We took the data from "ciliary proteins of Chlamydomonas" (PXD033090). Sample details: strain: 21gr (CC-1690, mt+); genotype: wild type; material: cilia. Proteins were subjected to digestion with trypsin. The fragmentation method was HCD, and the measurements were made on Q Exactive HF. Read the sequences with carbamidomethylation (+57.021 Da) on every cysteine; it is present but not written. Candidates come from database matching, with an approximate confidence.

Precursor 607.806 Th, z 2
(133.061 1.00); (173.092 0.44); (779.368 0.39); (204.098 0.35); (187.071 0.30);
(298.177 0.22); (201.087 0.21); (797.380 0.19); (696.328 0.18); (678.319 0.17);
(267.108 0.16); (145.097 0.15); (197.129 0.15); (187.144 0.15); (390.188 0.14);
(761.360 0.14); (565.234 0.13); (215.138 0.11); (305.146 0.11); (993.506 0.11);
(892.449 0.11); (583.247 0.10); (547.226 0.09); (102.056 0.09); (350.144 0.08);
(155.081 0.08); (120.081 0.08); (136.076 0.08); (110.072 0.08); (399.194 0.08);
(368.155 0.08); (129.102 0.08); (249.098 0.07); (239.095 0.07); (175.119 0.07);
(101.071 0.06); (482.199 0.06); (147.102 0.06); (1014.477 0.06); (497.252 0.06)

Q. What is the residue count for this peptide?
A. It contains 11 residues.

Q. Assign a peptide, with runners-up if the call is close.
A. EHTNTLTITAN
ID confidence: 0.99

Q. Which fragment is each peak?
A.
m/z 102.056: a1
m/z 110.072: immonium H
m/z 133.061: y1
m/z 145.097: internal TA-CO
m/z 155.081: internal TA-H2O
m/z 173.092: internal TA
m/z 187.071: y2-NH3
m/z 187.144: internal TL-CO
m/z 197.129: internal TL-H2O
m/z 204.098: y2
m/z 215.138: internal TL
m/z 249.098: b2-H2O
m/z 267.108: b2
m/z 305.146: y3
m/z 350.144: b3-H2O
m/z 368.155: b3
m/z 390.188: b7-H2O++
m/z 399.194: b7++
m/z 482.199: b4
m/z 497.252: b9-H2O++
m/z 565.234: b5-H2O
m/z 583.247: b5
m/z 678.319: b6-H2O
m/z 696.328: b6
m/z 779.368: b7-H2O
m/z 797.380: b7
m/z 892.449: b8-H2O
m/z 993.506: b9-H2O